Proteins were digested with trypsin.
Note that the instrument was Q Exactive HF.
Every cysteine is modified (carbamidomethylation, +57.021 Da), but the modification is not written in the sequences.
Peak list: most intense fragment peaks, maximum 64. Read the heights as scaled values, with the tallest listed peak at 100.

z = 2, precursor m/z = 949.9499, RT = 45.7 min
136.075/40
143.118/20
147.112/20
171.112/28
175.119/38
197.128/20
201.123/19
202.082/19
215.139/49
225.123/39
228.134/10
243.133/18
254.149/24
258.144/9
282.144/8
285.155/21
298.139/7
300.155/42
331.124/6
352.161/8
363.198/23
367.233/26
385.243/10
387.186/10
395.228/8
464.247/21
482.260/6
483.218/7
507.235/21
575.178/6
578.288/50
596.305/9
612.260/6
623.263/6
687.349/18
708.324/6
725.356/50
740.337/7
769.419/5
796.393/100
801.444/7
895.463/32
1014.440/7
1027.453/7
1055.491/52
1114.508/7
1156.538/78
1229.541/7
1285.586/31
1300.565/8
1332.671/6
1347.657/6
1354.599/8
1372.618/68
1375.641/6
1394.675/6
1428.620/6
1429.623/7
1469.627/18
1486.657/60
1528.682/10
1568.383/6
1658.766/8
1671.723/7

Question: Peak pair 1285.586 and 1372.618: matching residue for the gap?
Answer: Observed 87.032, residue mass 87.032, matched to serine (S).

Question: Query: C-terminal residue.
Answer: Arginine [R].

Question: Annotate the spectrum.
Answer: 143.12 int(LG-CO) | 171.11 int(LG) | 175.12 y1 | 202.08 int(NS) | 215.14 a2 | 225.12 b2-H2O | 228.13 int(LN) | 243.13 b2 | 282.14 b3-H2O | 285.16 int(GLN) | 300.16 b3 | 331.12 int(NSE) | 363.20 y3 | 395.23 b4-H2O | 464.25 y4 | 578.29 y5 | 596.31 b6-H2O | 708.32 y6-NH3 | 725.36 y6 | 796.39 y7 | 895.46 y8 | 1055.49 y9 | 1156.54 y10 | 1285.59 y11 | 1354.60 y12-H2O | 1372.62 y12 | 1469.63 y13-NH3 | 1486.66 y13

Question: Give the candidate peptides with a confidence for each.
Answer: ELGLNSETCVAFNTTSR, 99%

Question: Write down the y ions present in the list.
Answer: y1, y3, y4, y5, y6, y7, y8, y9, y10, y11, y12 and y13.

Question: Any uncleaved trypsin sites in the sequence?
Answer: The peptide contains none.

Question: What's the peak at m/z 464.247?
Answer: Peak m/z 464.247 -> y4: the last 4 residues (TTSR), charge 1+.

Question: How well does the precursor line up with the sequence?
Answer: Theoretical m/z = 949.9493, thus error = +0.7 ppm.